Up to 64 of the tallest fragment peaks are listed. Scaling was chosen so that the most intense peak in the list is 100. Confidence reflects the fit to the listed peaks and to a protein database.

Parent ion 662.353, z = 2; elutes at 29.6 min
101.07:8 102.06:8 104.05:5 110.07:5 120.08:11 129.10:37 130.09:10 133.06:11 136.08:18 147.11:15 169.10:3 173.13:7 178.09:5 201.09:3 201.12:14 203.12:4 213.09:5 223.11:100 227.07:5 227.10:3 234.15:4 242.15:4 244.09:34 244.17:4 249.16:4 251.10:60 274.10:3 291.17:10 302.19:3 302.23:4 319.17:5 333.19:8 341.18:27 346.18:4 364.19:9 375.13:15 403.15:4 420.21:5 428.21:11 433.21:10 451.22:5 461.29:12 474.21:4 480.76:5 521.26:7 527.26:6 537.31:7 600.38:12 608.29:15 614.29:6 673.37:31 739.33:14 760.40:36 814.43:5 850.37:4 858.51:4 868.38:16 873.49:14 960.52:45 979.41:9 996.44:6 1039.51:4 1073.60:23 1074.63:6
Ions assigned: y1 147.11, y2 333.19, y3 461.29, y5 673.37, y6 760.40, y7 873.49, y8 960.52, y8^2 480.76, y9 1073.60, y9^2 537.31, b2 251.10, b3 364.19, b4 451.22, y1-18 129.10, y1-17 130.09, b3-18 346.18, b4-18 433.21, a2 223.11, LS-28 internal 173.13, LS internal 201.12, PD internal 213.09, PDK internal 341.18, SPDK internal 428.21, PDKW internal 527.26, immonium Y 136.08
Best hit: SYLSLSPDKWK (confident)
Modifications: none; Molecular formula: C62H94N14O18; Calculated mass: 1322.6871 Da; Bonds covered: 8 of 10; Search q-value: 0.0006; Precursor neutral mass: 1322.691 Da; Cleavage: one end was not made by the enzyme; Stretches of unproven order: S1-Y2, P7-D8

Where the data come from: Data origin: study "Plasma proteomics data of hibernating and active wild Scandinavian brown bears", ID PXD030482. Sample from Ursus arctos arctos. For digestion, trypsin was used. Tandem mass spectra were obtained on Q Exactive HF by means of HCD fragmentation.